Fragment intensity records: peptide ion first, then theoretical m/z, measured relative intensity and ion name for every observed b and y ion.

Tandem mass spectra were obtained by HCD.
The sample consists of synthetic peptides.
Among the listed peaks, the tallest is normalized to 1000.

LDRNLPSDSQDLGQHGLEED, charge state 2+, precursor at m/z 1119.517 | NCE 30
• 263.087 = 30 <y2>
• 385.219 = 120 <b3>
• 392.130 = 40 <y3>
• 499.262 = 180 <b4>
• 563.778 = 40 <b10²⁺>
• 612.346 = 700 <b5>
• 621.291 = 50 <b11²⁺>
• 677.833 = 60 <b12²⁺>
• 699.294 = 790 <y6>
• 770.374 = 50 <b14²⁺>
• 796.431 = 40 <b7>
• 838.903 = 480 <b15²⁺>
• 867.414 = 920 <b16²⁺>
• 884.374 = 390 <y8>
• 911.458 = 1000 <b8>
• 923.956 = 620 <b17²⁺>
• 988.477 = 800 <b18²⁺>
• 997.458 = 420 <y9>
• 1005.462 = 420 <y18²⁺>
• 1052.998 = 660 <b19²⁺>
• 1112.485 = 100 <y10>
• 1126.549 = 190 <b10>
• 1241.576 = 870 <b11>
• 1327.576 = 360 <y12>
• 1354.660 = 290 <b12>
• 1411.681 = 190 <b13>
• 1539.740 = 490 <b14>
• 1626.688 = 150 <y15>
• 1676.799 = 60 <b15>

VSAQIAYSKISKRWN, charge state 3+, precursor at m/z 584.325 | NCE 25
• 133.061 = 220 <y1>
• 187.108 = 300 <b2>
• 258.145 = 20 <b3>
• 386.203 = 90 <b4>
• 499.287 = 70 <b5>
• 591.325 = 130 <y9²⁺>
• 626.844 = 490 <y10²⁺>
• 683.385 = 520 <y11²⁺>
• 690.368 = 40 <y5>
• 747.415 = 370 <y12²⁺>
• 782.933 = 980 <y13²⁺>
• 826.449 = 1000 <y14²⁺>

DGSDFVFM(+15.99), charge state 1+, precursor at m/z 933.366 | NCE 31
• 166.053 = 420 <y1>
• 173.056 = 40 <b2>
• 260.088 = 100 <b3>
• 313.122 = 1000 <y2>
• 375.115 = 340 <b4>
• 412.190 = 120 <y3>
• 522.183 = 460 <b5>
• 559.258 = 30 <y4>
• 621.251 = 170 <b6>
• 768.320 = 20 <b7>

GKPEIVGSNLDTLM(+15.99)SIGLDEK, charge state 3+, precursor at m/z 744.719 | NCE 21
• 147.113 = 143 <y1>
• 186.124 = 286 <b2>
• 276.155 = 200 <y2>
• 391.182 = 428 <y3>
• 454.723 = 314 <y8²⁺>
• 504.266 = 114 <y4>
• 511.265 = 171 <y9²⁺>
• 525.303 = 114 <b5>
• 555.793 = 400 <b11²⁺>
• 561.288 = 971 <y5>
• 561.789 = 257 <y10²⁺>
• 606.317 = 343 <b12²⁺>
• 624.372 = 257 <b6>
• 662.859 = 371 <b13²⁺>
• 674.372 = 200 <y6>
• 681.393 = 114 <b7>
• 736.377 = 314 <b14²⁺>
• 761.404 = 829 <y7>
• 779.893 = 171 <b15²⁺>
• 836.435 = 314 <b16²⁺>
• 882.468 = 171 <b9>
• 908.439 = 1000 <y8>
• 921.487 = 171 <b18²⁺>
• 979.001 = 171 <b19²⁺>
• 995.552 = 114 <b10>
• 1021.523 = 229 <y9>
• 1024.017 = 286 <y19²⁺>
• 1110.579 = 200 <b11>
• 1122.571 = 257 <y10>
• 1211.627 = 143 <b12>
• 1237.598 = 343 <y11>

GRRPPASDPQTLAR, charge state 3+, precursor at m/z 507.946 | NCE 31
• 175.119 = 50 <y1>
• 343.203 = 60 <y6²⁺>
• 370.231 = 20 <b3>
• 419.220 = 1000 <b8²⁺>
• 460.288 = 30 <y4>
• 531.776 = 20 <b10²⁺>
• 576.804 = 20 <y11²⁺>
• 582.299 = 40 <b11²⁺>
• 588.346 = 20 <y5>
• 638.841 = 30 <b12²⁺>
• 654.855 = 10 <y12²⁺>
• 674.360 = 50 <b13²⁺>
• 685.399 = 490 <y6>

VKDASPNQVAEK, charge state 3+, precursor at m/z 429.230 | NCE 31
• 147.113 = 420 <y1>
• 228.171 = 110 <b2>
• 251.137 = 30 <b5²⁺>
• 276.155 = 240 <y2>
• 299.663 = 100 <b6²⁺>
• 347.193 = 1000 <y3>
• 356.685 = 140 <b7²⁺>
• 393.211 = 350 <y7²⁺>
• 414.235 = 80 <b4>
• 420.714 = 80 <b8²⁺>
• 436.727 = 30 <y8²⁺>
• 446.261 = 540 <y4>
• 501.267 = 450 <b5>
• 574.320 = 280 <y5>
• 593.807 = 70 <y11²⁺>
• 598.320 = 80 <b6>
• 688.362 = 250 <y6>
• 712.362 = 120 <b7>
• 785.415 = 120 <y7>
• 840.421 = 100 <b8>
• 872.447 = 30 <y8>